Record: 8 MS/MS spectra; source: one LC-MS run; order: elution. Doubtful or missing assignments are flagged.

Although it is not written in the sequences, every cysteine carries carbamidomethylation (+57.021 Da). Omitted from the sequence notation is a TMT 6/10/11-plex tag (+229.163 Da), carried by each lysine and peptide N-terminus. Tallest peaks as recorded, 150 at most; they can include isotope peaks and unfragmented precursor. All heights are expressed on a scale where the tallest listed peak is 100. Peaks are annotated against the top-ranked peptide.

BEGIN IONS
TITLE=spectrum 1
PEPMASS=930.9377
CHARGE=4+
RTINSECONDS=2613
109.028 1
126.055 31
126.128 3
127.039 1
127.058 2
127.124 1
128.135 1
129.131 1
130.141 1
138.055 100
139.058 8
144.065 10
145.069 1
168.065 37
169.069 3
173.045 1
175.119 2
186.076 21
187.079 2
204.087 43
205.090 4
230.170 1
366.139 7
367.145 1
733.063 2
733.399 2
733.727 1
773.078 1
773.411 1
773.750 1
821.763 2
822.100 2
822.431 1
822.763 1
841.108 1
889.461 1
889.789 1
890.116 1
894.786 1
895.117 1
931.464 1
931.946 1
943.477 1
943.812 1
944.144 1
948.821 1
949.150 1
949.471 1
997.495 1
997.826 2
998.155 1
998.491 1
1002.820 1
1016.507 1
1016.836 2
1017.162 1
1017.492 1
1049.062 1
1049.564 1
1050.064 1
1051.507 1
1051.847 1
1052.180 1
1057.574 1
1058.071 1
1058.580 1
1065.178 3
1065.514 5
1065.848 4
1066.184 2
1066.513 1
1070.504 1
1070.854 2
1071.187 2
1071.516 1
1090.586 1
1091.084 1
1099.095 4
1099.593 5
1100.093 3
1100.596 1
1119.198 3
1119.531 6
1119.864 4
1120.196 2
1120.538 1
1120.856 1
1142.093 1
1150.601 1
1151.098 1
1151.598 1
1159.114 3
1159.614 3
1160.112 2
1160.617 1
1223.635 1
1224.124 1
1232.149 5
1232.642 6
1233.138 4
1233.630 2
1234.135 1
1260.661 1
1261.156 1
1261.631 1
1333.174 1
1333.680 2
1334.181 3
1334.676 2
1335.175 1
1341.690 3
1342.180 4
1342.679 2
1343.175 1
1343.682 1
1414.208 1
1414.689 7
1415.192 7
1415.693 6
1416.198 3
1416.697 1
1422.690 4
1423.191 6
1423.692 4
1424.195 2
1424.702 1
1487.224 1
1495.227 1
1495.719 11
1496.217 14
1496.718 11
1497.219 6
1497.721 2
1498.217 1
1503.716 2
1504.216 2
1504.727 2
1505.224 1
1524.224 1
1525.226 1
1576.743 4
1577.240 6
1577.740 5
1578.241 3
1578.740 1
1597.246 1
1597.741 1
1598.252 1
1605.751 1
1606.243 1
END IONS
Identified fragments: no ion series assigned
Top hit: none found

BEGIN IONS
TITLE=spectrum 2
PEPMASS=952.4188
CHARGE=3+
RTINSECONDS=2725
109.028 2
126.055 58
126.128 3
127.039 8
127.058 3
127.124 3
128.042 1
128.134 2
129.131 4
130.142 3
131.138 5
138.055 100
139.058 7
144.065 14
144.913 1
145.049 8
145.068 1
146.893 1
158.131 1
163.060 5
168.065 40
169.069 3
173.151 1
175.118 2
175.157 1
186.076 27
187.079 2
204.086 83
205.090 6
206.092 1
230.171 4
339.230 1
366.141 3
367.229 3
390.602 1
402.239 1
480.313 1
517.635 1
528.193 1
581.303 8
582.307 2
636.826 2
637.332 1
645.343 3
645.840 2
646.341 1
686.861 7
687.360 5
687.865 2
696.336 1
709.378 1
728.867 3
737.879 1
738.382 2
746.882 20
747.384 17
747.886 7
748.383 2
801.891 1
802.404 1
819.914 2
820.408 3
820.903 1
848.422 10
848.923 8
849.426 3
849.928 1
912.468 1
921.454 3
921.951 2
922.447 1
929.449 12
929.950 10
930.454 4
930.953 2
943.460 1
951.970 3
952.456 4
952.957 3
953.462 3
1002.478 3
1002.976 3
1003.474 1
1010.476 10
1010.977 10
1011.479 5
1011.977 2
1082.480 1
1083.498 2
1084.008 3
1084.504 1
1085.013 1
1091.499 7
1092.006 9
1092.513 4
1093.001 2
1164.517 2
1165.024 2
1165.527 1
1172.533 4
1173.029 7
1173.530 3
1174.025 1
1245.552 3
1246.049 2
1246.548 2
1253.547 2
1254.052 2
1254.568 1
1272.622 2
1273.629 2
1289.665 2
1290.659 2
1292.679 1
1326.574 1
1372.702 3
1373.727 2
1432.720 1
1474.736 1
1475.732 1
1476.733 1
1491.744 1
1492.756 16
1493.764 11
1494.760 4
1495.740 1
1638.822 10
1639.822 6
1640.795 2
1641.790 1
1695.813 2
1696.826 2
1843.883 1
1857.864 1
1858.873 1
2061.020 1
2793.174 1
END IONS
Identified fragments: y1 +R 175.118 | y5 581.303 | b1 +H 367.229 | b2 +L 480.313 | HexNAc fragment oxonium 138.055 | HexNAc fragment oxonium 144.065 | HexNAc-2H2O oxonium 168.065 | HexNAc-H2O oxonium 186.076 | HexNAc oxonium 204.086 | HexHexNAc oxonium 366.141 | Y0^2 645.343 | Y1^2 746.882 | Y1+Fuc^2 819.914 | Y2^2 848.422 | Y2+Fuc^2 921.454 | Y3^2 929.449 | Y4^2 1010.476 | Y5^2 1091.499 | Y0 1289.665 | Y1 1492.756 | Y1+Fuc 1638.822 | Y2 1695.813 | Y3 1857.864 | cleaved tag 230.171 | reporter 126.128 | reporter 127.124 | reporter 128.134 | reporter 129.131 | reporter 130.142 | reporter 131.138 | HexNAc fragment oxonium isotope 139.058 | HexNAc fragment oxonium isotope 145.068 | HexNAc-2H2O oxonium isotope 169.069 | HexNAc-H2O oxonium isotope 187.079 | HexNAc oxonium isotope 205.090 | HexNAc oxonium 2nd isotope 206.092 | y5 isotope 582.307 | Y0^2 isotope 645.840 | Y0^2 2nd isotope 646.341 | Y1^2 isotope 747.384 | Y1^2 2nd isotope 747.886 | Y1^2 3rd isotope 748.383 | Y2^2 isotope 848.923 | Y2^2 2nd isotope 849.426 | Y2^2 3rd isotope 849.928 | Y2+Fuc^2 isotope 921.951 | Y2+Fuc^2 2nd isotope 922.447 | Y3^2 isotope 929.950 | Y3^2 2nd isotope 930.454 | Y3^2 3rd isotope 930.953 | Y4^2 isotope 1010.977 | Y4^2 2nd isotope 1011.479 | Y4^2 3rd isotope 1011.977 | Y5^2 isotope 1092.006 | Y5^2 2nd isotope 1092.513 | Y0 isotope 1290.659 | Y1 isotope 1493.764 | Y1 2nd isotope 1494.760 | Y1+Fuc isotope 1639.822 | Y2 isotope 1696.826 | Y3 isotope 1858.873
Top hit: HLN[Glycan:HexNAc3Hex5Fuc1]DTFSAR (highly likely)

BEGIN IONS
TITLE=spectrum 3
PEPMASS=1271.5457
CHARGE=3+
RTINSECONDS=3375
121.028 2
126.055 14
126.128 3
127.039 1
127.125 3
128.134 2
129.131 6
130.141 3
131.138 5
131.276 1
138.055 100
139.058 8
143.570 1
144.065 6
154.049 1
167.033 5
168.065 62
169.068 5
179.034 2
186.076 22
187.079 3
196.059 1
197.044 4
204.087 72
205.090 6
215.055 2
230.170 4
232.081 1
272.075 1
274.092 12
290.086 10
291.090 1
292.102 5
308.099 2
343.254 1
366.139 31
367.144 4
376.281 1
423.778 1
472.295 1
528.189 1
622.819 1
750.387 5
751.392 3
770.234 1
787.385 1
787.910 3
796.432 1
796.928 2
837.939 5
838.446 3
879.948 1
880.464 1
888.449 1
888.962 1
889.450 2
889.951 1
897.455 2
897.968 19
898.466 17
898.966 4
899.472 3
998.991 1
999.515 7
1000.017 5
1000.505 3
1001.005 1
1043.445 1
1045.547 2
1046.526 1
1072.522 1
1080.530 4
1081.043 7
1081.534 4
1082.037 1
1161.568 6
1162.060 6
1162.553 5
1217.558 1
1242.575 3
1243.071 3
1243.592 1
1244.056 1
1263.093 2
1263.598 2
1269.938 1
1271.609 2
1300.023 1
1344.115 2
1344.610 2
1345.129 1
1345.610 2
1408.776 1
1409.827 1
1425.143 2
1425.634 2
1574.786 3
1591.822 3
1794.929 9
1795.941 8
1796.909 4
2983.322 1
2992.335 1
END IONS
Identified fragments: y1 +K 376.281 | b1 +I 343.254 | b2 +E 472.295 | b4 +YD 750.387 | HexNAc fragment oxonium 138.055 | HexNAc fragment oxonium 144.065 | HexNAc-2H2O oxonium 168.065 | HexNAc-H2O oxonium 186.076 | HexNAc oxonium 204.087 | NeuAc-H2O oxonium 274.092 | NeuGc-H2O oxonium 290.086 | NeuAc oxonium 292.102 | NeuGc oxonium 308.099 | HexHexNAc oxonium 366.139 | Hex2HexNAc oxonium 528.189 | Y0^2 796.432 | Y1^2 897.968 | Y2^2 999.515 | Y3^2 1080.530 | Y4^2 1161.568 | Y5^2 1242.575 | Y0 1591.822 | Y1 1794.929 | cleaved tag 230.170 | reporter 126.128 | reporter 127.125 | reporter 128.134 | reporter 129.131 | reporter 130.141 | reporter 131.138 | HexNAc fragment oxonium isotope 139.058 | HexNAc-2H2O oxonium isotope 169.068 | HexNAc-H2O oxonium isotope 187.079 | HexNAc oxonium isotope 205.090 | NeuGc-H2O oxonium isotope 291.090 | HexHexNAc oxonium isotope 367.144 | b4 isotope 751.392 | Y0^2 isotope 796.928 | Y1^2 isotope 898.466 | Y1^2 2nd isotope 898.966 | Y1^2 3rd isotope 899.472 | Y2^2 isotope 1000.017 | Y4^2 isotope 1162.060 | Y4^2 2nd isotope 1162.553 | Y5^2 isotope 1243.071 | Y1 isotope 1795.941
Top hit: IEYDHNTN[Glycan:HexNAc4Hex5NeuAc1NeuGc1]K (highly likely)

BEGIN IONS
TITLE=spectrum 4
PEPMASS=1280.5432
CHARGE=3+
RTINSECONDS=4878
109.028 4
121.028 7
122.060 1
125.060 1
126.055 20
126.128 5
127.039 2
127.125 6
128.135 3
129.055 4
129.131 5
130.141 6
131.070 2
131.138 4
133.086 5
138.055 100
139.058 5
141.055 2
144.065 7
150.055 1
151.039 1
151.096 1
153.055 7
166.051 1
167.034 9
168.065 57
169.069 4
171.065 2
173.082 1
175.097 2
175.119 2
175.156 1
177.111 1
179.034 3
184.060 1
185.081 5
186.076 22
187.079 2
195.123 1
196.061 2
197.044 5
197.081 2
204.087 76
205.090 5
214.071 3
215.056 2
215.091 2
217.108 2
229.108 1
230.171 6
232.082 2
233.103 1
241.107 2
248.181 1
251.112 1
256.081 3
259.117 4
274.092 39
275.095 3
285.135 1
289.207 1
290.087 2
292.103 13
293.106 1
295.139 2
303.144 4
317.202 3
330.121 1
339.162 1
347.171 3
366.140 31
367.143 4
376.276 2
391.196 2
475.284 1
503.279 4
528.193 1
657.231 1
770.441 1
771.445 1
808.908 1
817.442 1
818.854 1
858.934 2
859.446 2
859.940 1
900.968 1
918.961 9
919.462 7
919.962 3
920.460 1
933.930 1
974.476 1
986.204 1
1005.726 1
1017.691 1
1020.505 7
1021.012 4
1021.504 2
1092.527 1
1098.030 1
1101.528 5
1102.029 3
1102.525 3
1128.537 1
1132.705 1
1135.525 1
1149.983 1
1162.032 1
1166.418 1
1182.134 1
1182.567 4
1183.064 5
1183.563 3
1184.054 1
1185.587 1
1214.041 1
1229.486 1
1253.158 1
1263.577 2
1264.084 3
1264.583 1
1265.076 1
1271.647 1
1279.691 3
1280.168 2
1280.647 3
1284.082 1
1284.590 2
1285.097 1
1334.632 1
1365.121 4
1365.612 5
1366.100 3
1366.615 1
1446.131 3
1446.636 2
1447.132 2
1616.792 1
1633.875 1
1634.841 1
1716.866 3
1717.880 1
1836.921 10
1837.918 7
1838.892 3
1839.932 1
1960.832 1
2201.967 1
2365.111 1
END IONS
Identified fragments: y1 +R 175.119 | y6^2 347.171 | b1 +S 317.202 | b2 +W 503.279 | b8 1101.528 | a2 475.284 | HexNAc fragment oxonium 138.055 | HexNAc fragment oxonium 144.065 | HexNAc-2H2O oxonium 168.065 | HexNAc-H2O oxonium 186.076 | HexNAc oxonium 204.087 | NeuAc-H2O oxonium 274.092 | NeuAc oxonium 292.103 | HexHexNAc oxonium 366.140 | Hex2HexNAc oxonium 528.193 | HexHexNAcNeuAc oxonium 657.231 | Y1^2 918.961 | Y2^2 1020.505 | Y5^2 1263.577 | Y1 1836.921 | cleaved tag 230.171 | reporter 126.128 | reporter 127.125 | reporter 128.135 | reporter 129.131 | reporter 130.141 | reporter 131.138 | HexNAc fragment oxonium isotope 139.058 | HexNAc-2H2O oxonium isotope 169.069 | HexNAc-H2O oxonium isotope 187.079 | HexNAc oxonium isotope 205.090 | NeuAc-H2O oxonium isotope 275.095 | NeuAc oxonium isotope 293.106 | HexHexNAc oxonium isotope 367.143 | Y1^2 isotope 919.462 | Y1^2 2nd isotope 919.962 | Y1^2 3rd isotope 920.460 | Y2^2 isotope 1021.012 | b8 isotope 1102.525 | Y5^2 isotope 1264.084 | Y5^2 2nd isotope 1264.583 | Y5^2 3rd isotope 1265.076 | Y1 isotope 1837.918
Top hit: SWPAVGN[Glycan:HexNAc4Hex5NeuAc2]CSSAIR via the M+1 peak (highly likely)

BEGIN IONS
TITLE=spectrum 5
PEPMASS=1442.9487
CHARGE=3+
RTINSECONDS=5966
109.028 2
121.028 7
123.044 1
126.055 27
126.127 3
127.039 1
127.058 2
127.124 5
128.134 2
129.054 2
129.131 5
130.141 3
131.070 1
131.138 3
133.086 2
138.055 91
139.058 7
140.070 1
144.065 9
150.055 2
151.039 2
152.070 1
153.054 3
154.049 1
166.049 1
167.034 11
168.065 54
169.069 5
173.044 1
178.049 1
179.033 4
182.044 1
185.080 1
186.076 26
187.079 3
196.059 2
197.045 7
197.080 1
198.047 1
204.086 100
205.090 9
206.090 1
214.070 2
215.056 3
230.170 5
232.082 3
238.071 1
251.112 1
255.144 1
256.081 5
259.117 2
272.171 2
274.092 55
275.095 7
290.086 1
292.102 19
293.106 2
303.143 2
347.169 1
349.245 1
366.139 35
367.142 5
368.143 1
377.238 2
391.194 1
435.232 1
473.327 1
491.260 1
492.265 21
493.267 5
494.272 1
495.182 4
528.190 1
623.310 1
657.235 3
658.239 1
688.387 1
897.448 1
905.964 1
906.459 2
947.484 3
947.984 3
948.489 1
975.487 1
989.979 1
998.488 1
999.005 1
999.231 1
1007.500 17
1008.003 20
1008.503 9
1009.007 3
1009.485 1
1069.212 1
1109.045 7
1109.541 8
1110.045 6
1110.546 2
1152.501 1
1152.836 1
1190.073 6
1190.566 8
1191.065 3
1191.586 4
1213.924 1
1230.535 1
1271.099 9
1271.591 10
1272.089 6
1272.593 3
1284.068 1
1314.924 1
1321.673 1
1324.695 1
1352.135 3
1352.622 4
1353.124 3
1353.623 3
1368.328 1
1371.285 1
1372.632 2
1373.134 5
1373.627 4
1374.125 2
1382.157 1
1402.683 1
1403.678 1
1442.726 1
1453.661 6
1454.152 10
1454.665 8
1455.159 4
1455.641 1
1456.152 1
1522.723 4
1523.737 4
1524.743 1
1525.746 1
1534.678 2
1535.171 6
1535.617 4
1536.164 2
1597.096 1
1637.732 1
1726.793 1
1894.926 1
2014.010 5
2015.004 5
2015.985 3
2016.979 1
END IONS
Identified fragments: y2 +PR 272.171 | y3 +Y 435.232 | b1 +F 377.238 | b2 +D 492.265 | b4 +PV 688.387 | y2-NH3 255.144 | b12-NH3 1522.723 | HexNAc fragment oxonium 138.055 | HexNAc fragment oxonium 144.065 | HexNAc-2H2O oxonium 168.065 | HexNAc-H2O oxonium 186.076 | HexNAc oxonium 204.086 | HexHexNAc oxonium 366.139 | Hex2HexNAc oxonium 528.190 | Y0^2 905.964 | Y1^2 1007.500 | Y2^2 1109.045 | Y3^2 1190.073 | Y4^2 1271.099 | Y1 2014.010 | cleaved tag 230.170 | reporter 126.127 | reporter 127.124 | reporter 128.134 | reporter 129.131 | reporter 130.141 | reporter 131.138 | HexNAc fragment oxonium isotope 139.058 | HexNAc-2H2O oxonium isotope 169.069 | HexNAc-H2O oxonium isotope 187.079 | HexNAc oxonium isotope 205.090 | HexHexNAc oxonium isotope 367.142 | HexHexNAc oxonium 2nd isotope 368.143 | b2 isotope 493.267 | b2 2nd isotope 494.272 | Y0^2 isotope 906.459 | Y1^2 isotope 1008.003 | Y1^2 2nd isotope 1008.503 | Y1^2 3rd isotope 1009.007 | Y2^2 isotope 1109.541 | Y2^2 2nd isotope 1110.045 | Y2^2 3rd isotope 1110.546 | Y3^2 isotope 1190.566 | Y3^2 2nd isotope 1191.065 | Y4^2 isotope 1271.591 | Y4^2 2nd isotope 1272.089 | Y4^2 3rd isotope 1272.593 | b12-NH3 isotope 1523.737 | b12-NH3 2nd isotope 1524.743 | b12-NH3 3rd isotope 1525.746 | Y1 isotope 2015.004
Top hit: FDPVTGEVNSTYPR, glycosylated (about 2515 Da of glycan, composition uncertain), taking the precursor as the M+1 isotope peak (highly likely)

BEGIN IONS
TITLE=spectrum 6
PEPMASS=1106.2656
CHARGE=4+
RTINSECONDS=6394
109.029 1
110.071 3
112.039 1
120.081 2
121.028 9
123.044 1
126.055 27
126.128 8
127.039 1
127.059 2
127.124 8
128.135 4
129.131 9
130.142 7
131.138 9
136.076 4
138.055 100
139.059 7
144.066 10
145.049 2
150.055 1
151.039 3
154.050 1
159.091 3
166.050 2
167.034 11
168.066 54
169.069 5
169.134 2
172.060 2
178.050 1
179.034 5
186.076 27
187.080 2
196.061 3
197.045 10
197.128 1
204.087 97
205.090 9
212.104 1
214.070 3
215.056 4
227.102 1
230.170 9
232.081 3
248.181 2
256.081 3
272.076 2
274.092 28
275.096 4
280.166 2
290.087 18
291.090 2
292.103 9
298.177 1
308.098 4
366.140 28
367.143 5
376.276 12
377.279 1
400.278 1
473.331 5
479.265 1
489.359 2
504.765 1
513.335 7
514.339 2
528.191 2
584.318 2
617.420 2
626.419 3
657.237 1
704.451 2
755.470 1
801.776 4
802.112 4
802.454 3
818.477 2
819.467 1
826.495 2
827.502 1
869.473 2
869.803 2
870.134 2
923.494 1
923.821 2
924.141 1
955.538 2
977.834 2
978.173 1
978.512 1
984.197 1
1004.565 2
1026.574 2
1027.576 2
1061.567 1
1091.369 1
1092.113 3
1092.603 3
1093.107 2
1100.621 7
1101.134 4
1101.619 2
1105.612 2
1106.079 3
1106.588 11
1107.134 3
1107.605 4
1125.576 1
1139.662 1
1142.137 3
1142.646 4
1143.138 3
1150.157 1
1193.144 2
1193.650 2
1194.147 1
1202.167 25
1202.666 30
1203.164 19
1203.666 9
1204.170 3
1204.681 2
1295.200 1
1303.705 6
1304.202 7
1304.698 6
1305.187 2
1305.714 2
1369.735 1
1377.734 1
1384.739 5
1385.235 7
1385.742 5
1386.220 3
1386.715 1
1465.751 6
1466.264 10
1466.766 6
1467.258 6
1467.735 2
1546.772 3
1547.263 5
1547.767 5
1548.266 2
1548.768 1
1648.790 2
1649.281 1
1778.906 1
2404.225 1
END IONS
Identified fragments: y1 +K 376.276 | y2 +H 513.335 | y3 +I 626.419 | y4 +E 755.470 | y5 +A 826.495 | y6 +E 955.538 | y7 +A 1026.574 | y8 +L 1139.662 | y10 +TE 1369.735 | y15^4 479.265 | b2 +GL 400.278 | b8 1061.567 | HexNAc fragment oxonium 138.055 | HexNAc fragment oxonium 144.066 | HexNAc-2H2O oxonium 168.066 | HexNAc-H2O oxonium 186.076 | HexNAc oxonium 204.087 | NeuAc-H2O oxonium 274.092 | NeuAc oxonium 292.103 | HexHexNAc oxonium 366.140 | Hex2HexNAc oxonium 528.191 | HexHexNAcNeuAc oxonium 657.237 | Y1^3 801.776 | Y2^3 869.473 | Y3^3 923.494 | Y0^2 1100.621 | Y1^2 1202.167 | Y2^2 1303.705 | Y3^2 1384.739 | Y4^2 1465.751 | Y5^2 1546.772 | immonium H 110.071 | immonium F 120.081 | cleaved tag 230.170 | reporter 126.128 | reporter 127.124 | reporter 128.135 | reporter 129.131 | reporter 130.142 | reporter 131.138 | HexNAc fragment oxonium isotope 139.059 | HexNAc-2H2O oxonium isotope 169.069 | HexNAc-H2O oxonium isotope 187.080 | HexNAc oxonium isotope 205.090 | NeuAc-H2O oxonium isotope 275.096 | HexHexNAc oxonium isotope 367.143 | y1 isotope 377.279 | y2 isotope 514.339 | Y1^3 isotope 802.112 | Y1^3 2nd isotope 802.454 | y5 isotope 827.502 | Y2^3 isotope 869.803 | Y2^3 2nd isotope 870.134 | Y3^3 isotope 923.821 | y7 isotope 1027.576 | Y1^2 isotope 1202.666 | Y1^2 2nd isotope 1203.164 | Y1^2 3rd isotope 1203.666 | Y2^2 isotope 1304.202 | Y2^2 2nd isotope 1304.698 | Y3^2 isotope 1385.235 | Y3^2 2nd isotope 1385.742 | Y4^2 isotope 1466.264 | Y4^2 2nd isotope 1466.766 | Y4^2 3rd isotope 1467.258 | Y5^2 isotope 1547.263 | Y5^2 2nd isotope 1547.767 | Y5^2 3rd isotope 1548.266
Top hit: GLGFNLTELAEAEIHK, glycosylated (about 2222 Da of glycan, composition uncertain) (highly likely)

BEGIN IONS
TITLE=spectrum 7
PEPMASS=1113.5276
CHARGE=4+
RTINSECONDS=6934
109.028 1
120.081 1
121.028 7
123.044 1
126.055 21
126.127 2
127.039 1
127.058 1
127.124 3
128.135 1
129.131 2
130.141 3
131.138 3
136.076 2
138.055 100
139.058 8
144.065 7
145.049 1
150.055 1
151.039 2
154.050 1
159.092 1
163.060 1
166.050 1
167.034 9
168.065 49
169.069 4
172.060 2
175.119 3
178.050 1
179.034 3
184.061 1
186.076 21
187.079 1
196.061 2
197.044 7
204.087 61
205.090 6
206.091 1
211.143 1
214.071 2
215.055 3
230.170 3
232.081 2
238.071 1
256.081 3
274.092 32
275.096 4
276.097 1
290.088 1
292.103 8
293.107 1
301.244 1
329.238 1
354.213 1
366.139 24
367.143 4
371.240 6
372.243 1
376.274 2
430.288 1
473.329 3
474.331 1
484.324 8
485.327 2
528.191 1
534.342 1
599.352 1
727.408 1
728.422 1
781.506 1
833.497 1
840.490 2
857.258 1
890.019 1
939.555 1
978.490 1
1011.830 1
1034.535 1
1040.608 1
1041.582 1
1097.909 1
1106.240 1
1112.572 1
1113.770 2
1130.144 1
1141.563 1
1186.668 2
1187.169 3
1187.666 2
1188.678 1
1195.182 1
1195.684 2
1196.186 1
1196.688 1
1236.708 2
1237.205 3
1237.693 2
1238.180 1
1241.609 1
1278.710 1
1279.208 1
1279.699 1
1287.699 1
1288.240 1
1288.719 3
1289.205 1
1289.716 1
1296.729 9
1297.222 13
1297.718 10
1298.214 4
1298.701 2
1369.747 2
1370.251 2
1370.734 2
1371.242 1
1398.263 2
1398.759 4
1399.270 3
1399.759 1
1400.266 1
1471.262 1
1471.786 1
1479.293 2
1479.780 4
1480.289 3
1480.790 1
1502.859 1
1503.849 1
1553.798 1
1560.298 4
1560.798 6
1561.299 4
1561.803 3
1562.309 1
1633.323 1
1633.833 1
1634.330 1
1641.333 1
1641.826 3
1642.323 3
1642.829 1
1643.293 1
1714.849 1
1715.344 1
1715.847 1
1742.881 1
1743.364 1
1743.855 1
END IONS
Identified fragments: y1 +R 175.119 | y3 +PV 371.240 | y4 +I 484.324 | y6 +QD 727.408 | y7 +L 840.490 | y9 +TV 1040.608 | y11 +TF 1288.719 | b1 +V 329.238 | a1 301.244 | HexNAc fragment oxonium 138.055 | HexNAc fragment oxonium 144.065 | HexNAc-2H2O oxonium 168.065 | HexNAc-H2O oxonium 186.076 | HexNAc oxonium 204.087 | NeuAc-H2O oxonium 274.092 | NeuAc oxonium 292.103 | HexHexNAc oxonium 366.139 | Hex2HexNAc oxonium 528.191 | Y0^2 1195.182 | Y1^2 1296.729 | Y1+Fuc^2 1369.747 | Y2^2 1398.263 | Y3^2 1479.293 | Y4^2 1560.298 | Y5^2 1641.333 | int IP 211.143 | immonium F 120.081 | cleaved tag 230.170 | reporter 126.127 | reporter 127.124 | reporter 128.135 | reporter 129.131 | reporter 130.141 | reporter 131.138 | HexNAc fragment oxonium isotope 139.058 | HexNAc-2H2O oxonium isotope 169.069 | HexNAc-H2O oxonium isotope 187.079 | HexNAc oxonium isotope 205.090 | NeuAc-H2O oxonium isotope 275.096 | NeuAc-H2O oxonium 2nd isotope 276.097 | NeuAc oxonium isotope 293.107 | HexHexNAc oxonium isotope 367.143 | y3 isotope 372.243 | y4 isotope 485.327 | Y0^2 isotope 1195.684 | Y0^2 2nd isotope 1196.186 | Y0^2 3rd isotope 1196.688 | y11 isotope 1289.716 | Y1^2 isotope 1297.222 | Y1^2 2nd isotope 1297.718 | Y1^2 3rd isotope 1298.214 | Y1+Fuc^2 isotope 1370.251 | Y2^2 isotope 1398.759 | Y2^2 2nd isotope 1399.270 | Y4^2 isotope 1560.798 | Y4^2 2nd isotope 1561.299 | Y4^2 3rd isotope 1561.803 | Y5^2 isotope 1641.826 | Y5^2 2nd isotope 1642.323 | Y5^2 3rd isotope 1642.829
Top hit: VTN[Glycan:HexNAc4Hex5Fuc1NeuAc1]ETLTLTFTVLQDIPVR via the M+2 peak (highly likely)

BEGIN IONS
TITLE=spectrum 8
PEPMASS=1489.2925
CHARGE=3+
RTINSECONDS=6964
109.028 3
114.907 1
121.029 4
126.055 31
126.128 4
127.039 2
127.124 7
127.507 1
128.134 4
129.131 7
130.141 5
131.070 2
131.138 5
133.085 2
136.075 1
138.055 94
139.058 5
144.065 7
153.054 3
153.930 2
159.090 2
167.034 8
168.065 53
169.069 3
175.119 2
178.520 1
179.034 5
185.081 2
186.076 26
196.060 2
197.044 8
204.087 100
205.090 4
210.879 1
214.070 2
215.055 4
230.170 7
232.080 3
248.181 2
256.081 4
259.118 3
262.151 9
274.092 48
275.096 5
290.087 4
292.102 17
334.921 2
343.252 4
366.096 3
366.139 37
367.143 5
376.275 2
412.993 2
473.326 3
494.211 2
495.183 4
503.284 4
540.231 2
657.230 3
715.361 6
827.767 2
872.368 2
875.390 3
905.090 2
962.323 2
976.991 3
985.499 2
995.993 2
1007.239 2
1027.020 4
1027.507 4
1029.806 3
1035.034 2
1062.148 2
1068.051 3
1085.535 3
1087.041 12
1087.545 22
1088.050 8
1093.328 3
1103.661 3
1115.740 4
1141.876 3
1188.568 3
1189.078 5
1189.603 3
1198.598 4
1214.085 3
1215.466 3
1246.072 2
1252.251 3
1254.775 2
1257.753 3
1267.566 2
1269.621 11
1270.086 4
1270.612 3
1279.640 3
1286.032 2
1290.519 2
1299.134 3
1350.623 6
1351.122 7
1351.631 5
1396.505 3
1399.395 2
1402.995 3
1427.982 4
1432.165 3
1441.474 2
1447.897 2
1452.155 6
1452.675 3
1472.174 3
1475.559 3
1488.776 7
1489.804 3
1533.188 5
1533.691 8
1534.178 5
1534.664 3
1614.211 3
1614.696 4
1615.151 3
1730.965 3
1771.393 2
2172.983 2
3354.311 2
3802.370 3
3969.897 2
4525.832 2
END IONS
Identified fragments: y1 +R 175.119 | y2 +S 262.151 | b1 +L 343.252 | b2 +C 503.284 | b4 +PD 715.361 | b5 +C 875.390 | b7 +PL 1085.535 | b8 +L 1198.598 | HexNAc fragment oxonium 138.055 | HexNAc fragment oxonium 144.065 | HexNAc-2H2O oxonium 168.065 | HexNAc-H2O oxonium 186.076 | HexNAc oxonium 204.087 | NeuAc-H2O oxonium 274.092 | NeuAc oxonium 292.102 | HexHexNAc oxonium 366.139 | HexHexNAcNeuAc oxonium 657.230 | Y0^2 985.499 | Y1^2 1087.041 | Y2^2 1188.568 | Y3^2 1269.621 | Y4^2 1350.623 | cleaved tag 230.170 | reporter 126.128 | reporter 127.124 | reporter 128.134 | reporter 129.131 | reporter 130.141 | reporter 131.138 | HexNAc fragment oxonium isotope 139.058 | HexNAc-2H2O oxonium isotope 169.069 | HexNAc oxonium isotope 205.090 | NeuAc-H2O oxonium isotope 275.096 | HexHexNAc oxonium isotope 367.143 | Y1^2 isotope 1087.545 | Y1^2 2nd isotope 1088.050 | Y2^2 isotope 1189.078 | Y4^2 isotope 1351.122 | Y4^2 2nd isotope 1351.631
Top hit: LCPDCPLLAPLN[Glycan:HexNAc4Hex5NeuAc3]DSR (highly likely)

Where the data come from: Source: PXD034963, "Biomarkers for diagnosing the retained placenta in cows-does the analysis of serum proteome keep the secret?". The sample was prepared from Bos taurus. The study asked whether the serum proteome of dairy cows reveals biomarkers of retained placenta. Serum collected 12-24 h after calving from 9 cows with retained placenta and 6 with physiologic puerperium was compared by TMT-labelled LC-MS/MS, with each run holding five samples plus a pooled internal standard. Sample details: material: serum; time: 12-24 h after calving; mixed groups: retained placenta and physiologic puerperium samples plus pooled internal standard. The peptides result from digestion with trypsin. Instrument = Q Exactive.